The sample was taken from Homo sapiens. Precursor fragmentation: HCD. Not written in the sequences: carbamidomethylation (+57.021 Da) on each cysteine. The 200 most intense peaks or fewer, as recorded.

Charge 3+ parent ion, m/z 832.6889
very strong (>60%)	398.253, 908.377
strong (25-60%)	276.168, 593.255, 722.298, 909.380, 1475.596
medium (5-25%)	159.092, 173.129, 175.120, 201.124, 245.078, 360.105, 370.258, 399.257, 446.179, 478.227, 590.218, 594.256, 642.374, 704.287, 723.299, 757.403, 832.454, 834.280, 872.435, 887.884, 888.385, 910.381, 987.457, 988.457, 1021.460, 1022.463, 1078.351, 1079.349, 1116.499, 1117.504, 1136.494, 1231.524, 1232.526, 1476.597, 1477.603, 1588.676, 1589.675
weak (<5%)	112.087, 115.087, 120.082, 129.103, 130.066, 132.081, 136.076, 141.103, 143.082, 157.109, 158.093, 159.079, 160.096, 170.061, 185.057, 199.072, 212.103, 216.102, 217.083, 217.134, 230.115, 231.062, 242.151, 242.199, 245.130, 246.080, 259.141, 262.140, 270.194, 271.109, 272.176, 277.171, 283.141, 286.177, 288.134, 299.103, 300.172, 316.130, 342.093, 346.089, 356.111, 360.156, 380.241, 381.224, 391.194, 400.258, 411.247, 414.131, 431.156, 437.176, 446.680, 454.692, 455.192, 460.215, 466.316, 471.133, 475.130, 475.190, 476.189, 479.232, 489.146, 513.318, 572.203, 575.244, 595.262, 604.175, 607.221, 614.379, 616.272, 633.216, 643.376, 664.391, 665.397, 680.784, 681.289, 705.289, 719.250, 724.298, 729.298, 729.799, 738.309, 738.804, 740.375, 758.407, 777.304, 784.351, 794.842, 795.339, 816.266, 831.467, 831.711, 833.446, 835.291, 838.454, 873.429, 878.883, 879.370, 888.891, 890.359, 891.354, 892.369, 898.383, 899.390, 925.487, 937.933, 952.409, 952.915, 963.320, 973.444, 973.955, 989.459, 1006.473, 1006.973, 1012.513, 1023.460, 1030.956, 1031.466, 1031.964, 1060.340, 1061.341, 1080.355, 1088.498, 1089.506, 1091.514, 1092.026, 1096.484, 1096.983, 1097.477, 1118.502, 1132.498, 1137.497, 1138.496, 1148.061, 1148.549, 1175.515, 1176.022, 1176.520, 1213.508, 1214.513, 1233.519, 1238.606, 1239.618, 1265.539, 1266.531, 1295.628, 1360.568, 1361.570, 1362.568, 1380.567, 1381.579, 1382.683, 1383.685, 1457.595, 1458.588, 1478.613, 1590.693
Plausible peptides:
1) RIQPFDDDEDEDIWEDSDTR | 0.99
Chemical formula: C104H150N28O44 | Mass error: +3.5 ppm | Bond coverage: 17 of 19 | From protein: Serine/threonine-protein phosphatase 6 regulatory subunit 2 (PPP6R2, O75170) | Location: 626-645 | Species: Homo sapiens | Order taken from the database: R1-I2, P4-F5
Peaks accounted for:
y1: 175.120
y2: 276.168
y3: 391.194
y4: 478.227
y5: 593.255
y6: 722.298
y7: 908.377
y7++: 454.692
y8: 1021.460
y9: 1136.494
y10: 1265.539
y11: 1380.567
b2: 270.194
b3: 398.253
b5: 642.374
b6: 757.403
b7: 872.435
b8: 987.457
b9: 1116.499
b10: 1231.524
b10++: 616.272
b11: 1360.568
b11++: 680.784
b12: 1475.596
b12++: 738.309
b13: 1588.676
b13++: 794.842
b14++: 887.884
b15++: 952.409
y1-H2O: 157.109
y1-NH3: 158.093
y2-NH3: 259.141
y4-H2O: 460.215
y5-H2O: 575.244
y6-H2O: 704.287
y7-H2O: 890.359
y7-NH3++: 446.179
b3-H2O: 380.241
b3-NH3: 381.224
b6-NH3: 740.375
b10-H2O: 1213.508
b12-H2O: 1457.595
b12-H2O++: 729.298
b14-H2O++: 878.883
b14-NH3++: 879.370
a2: 242.199
a3: 370.258
a5: 614.379
a9: 1088.498
internal DT-H2O: 199.072
internal DT: 217.083
internal PF-CO: 217.134
internal DD: 231.062
internal IQ: 242.151
internal DE: 245.078
internal PF: 245.130
internal IW-CO: 272.176
internal WE-CO: 288.134
internal IW: 300.172
internal WE: 316.130
internal DDE-H2O: 342.093
internal DDD: 346.089
internal DDE: 360.105
internal PFD: 360.156
internal WED: 431.156
internal DDDE: 475.130
internal DEDE: 489.146
internal PFDDDE: 719.250
imm R-NH3: 112.087
imm F: 120.082
imm W: 159.092
imm W isotope: 160.096
internal DE isotope: 246.080
y2 isotope: 277.171
b3 isotope: 399.257
b3 2nd isotope: 400.258
y7-NH3++ isotope: 446.680
y7++ isotope: 455.192
y4 isotope: 479.232
y5 isotope: 594.256
y5 2nd isotope: 595.262
b5 isotope: 643.376
b11++ isotope: 681.289
y6-H2O isotope: 705.289
y6 isotope: 723.299
y6 2nd isotope: 724.298
b12-H2O++ isotope: 729.799
b12++ isotope: 738.804
b6 isotope: 758.407
b13++ isotope: 795.339
b14++ isotope: 888.385
b14++ 2nd isotope: 888.891
y7 isotope: 909.380
y7 2nd isotope: 910.381
b15++ isotope: 952.915
b8 isotope: 988.457
b8 2nd isotope: 989.459
y8 isotope: 1022.463
y8 2nd isotope: 1023.460
a9 isotope: 1089.506
b9 isotope: 1117.504
b9 2nd isotope: 1118.502
y9 isotope: 1137.497
y9 2nd isotope: 1138.496
b10-H2O isotope: 1214.513
b10 isotope: 1232.526
b10 2nd isotope: 1233.519
b11 isotope: 1361.570
b11 2nd isotope: 1362.568
y11 isotope: 1381.579
b12-H2O isotope: 1458.588
b12 isotope: 1476.597
b12 2nd isotope: 1477.603
b12 3rd isotope: 1478.613
b13 isotope: 1589.675